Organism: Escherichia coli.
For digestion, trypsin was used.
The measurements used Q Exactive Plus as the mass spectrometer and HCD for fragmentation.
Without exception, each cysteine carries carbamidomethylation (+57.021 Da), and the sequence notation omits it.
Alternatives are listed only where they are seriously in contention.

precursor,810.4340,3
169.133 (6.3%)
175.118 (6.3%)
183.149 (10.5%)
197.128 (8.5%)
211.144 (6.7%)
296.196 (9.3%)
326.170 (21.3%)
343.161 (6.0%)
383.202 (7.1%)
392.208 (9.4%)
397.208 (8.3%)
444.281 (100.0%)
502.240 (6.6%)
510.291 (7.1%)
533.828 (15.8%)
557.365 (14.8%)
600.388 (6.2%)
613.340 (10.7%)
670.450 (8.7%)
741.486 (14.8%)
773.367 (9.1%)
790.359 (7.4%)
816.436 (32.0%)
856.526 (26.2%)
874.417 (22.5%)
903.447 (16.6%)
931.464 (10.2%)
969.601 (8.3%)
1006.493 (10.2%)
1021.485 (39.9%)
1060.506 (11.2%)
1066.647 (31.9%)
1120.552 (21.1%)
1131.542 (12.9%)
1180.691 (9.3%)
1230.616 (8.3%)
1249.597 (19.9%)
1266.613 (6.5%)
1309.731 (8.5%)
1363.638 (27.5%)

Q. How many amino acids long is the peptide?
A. 21 residues in total.

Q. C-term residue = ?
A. K = lysine.

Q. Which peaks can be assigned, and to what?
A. 183.15: internal PL-CO | 211.14: internal PL | 326.17: internal PLD | 343.16: internal VEN | 397.21: internal PLDA | 444.28: y4+ | 502.24: b8-H2O++ | 510.29: internal PLDAL | 533.83: y10++ | 557.37: y5+ | 613.34: b5+ | 670.45: y6+ | 741.49: y7+ | 773.37: b6+ | 874.42: b7+ | 969.60: y9+ | 1021.49: b8+ | 1066.65: y10+ | 1120.55: b9+ | 1180.69: y11+ | 1249.60: b10+ | 1309.73: y12+ | 1363.64: b11+

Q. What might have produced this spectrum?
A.
* RINTQCTFVENPLDALIPSLK | 0.99

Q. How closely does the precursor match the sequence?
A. m/z calculated: 810.4334. Resulting error: +0.7 ppm.

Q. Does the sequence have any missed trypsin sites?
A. 1 altogether: after R1.